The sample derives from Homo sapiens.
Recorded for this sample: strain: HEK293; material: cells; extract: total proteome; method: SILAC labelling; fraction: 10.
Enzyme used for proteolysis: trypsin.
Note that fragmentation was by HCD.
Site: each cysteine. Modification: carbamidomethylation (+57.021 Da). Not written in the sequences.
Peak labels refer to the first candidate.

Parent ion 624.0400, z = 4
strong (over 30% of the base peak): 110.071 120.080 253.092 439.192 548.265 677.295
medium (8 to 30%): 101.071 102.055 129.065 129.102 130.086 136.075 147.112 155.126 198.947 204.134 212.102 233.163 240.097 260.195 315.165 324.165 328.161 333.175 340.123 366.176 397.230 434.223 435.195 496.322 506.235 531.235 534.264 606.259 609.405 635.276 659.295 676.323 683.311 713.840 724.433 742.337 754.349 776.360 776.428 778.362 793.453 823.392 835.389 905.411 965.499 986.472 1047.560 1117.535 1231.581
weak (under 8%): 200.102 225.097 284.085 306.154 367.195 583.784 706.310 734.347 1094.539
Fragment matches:
mz,ion
147.112,y1 +K
204.134,y2 +G
333.175,y3 +E
434.223,y4 +T
548.265,y5 +N
676.323,y6 +Q
823.392,y7 +F
324.165,b3 +VSH
439.192,b4 +D
683.311,b6 +PF
754.349,b7 +A
583.784,b10^2 +QQR
713.840,b12^2 +PY
778.362,b13^2 +E
835.389,b14^2 +N
129.102,y1-H2O
130.086,y1-NH3
315.165,y3-H2O
531.235,y5-NH3
659.295,y6-NH3
306.154,b3-H2O
200.102,internal-AQ
225.097,internal-SH
253.092,internal-HD
328.161,internal-AQQ
340.123,internal-SHD
101.071,imm. Q
102.055,imm. E
110.071,imm. H
120.080,imm. F
136.075,imm. Y
Potential peptides:
- VSHDPFAQQRPYENFQNTEGK picked at isotope +1 (0.65)
- VSHDPFAQQRPYEN[Deamidated]FQNTEGK (0.25)
From protein: Receptor-interacting serine/threonine-protein kinase 1 (RIPK1, Q13546)
Protein positions: 415-435